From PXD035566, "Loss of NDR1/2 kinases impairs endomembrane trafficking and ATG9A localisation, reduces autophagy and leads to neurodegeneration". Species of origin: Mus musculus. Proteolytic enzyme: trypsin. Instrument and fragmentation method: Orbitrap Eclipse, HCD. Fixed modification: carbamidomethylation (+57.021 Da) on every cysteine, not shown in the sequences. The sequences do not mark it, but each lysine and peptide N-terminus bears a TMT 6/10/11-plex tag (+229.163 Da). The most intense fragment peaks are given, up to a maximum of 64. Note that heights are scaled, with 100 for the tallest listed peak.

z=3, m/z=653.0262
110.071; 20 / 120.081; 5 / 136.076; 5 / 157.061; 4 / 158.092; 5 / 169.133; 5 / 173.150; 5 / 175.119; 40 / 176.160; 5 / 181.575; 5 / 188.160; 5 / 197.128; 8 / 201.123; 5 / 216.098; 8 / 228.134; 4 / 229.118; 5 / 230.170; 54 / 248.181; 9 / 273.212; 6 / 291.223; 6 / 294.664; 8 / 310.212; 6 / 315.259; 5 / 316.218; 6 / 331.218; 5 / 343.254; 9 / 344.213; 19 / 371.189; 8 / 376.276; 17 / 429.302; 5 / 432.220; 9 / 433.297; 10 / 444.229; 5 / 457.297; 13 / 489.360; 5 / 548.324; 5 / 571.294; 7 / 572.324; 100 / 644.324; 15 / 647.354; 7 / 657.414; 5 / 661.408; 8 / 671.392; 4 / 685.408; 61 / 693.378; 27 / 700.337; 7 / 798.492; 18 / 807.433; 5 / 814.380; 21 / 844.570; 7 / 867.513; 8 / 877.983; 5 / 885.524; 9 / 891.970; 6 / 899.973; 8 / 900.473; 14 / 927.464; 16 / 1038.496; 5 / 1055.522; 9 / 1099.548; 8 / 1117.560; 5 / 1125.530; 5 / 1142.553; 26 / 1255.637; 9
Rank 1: NLDLLSQLNERQER (confidence 99%)
PTMs: only the fixed ones | Chemical formula: C79[13C]4H142N25[15N]O28 | Precursor mass error: -1.2 ppm | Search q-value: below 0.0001 | Source protein: Rab5 GDP/GTP exchange factor (Rabgef1, Q9JM13) | Precursor neutral mass: 1956.057 Da
Assignments:
  158.09 y1-NH3
  175.12 y1
  201.12 internal-LS
  216.10 internal-SQ
  228.13 internal-LN
  229.12 internal-LD
  230.17 tag ion
  294.66 y4++
  316.22 a1
  344.21 b1
  429.30 a2
  432.22 y3
  457.30 b2
  571.29 y4-NH3
  572.32 b3
  647.35 prec-NH3+++
  657.41 a4
  685.41 b4
  693.38 y11++
  700.34 y5-NH3
  798.49 b5
  807.43 y13++
  814.38 y6-NH3
  867.51 b6-H2O
  885.52 b6
  927.46 y7-NH3
  1055.52 y8-NH3
  1142.55 y9-NH3
  1255.64 y10-NH3